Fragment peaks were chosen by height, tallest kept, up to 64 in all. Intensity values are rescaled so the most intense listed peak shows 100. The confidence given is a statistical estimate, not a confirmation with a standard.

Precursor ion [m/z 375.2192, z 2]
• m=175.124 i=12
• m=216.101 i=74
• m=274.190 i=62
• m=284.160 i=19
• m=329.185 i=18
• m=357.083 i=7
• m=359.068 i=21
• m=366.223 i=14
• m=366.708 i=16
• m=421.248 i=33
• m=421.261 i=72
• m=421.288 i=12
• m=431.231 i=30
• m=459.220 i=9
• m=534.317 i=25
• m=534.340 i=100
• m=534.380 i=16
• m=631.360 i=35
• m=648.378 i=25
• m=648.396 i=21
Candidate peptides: no peptide assigned

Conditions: The sample derives from Escherichia coli. Conditions of this sample: extract: phosphopeptide enrichment. Digestion enzyme: trypsin. The mass spectrometer was TripleTOF 5600.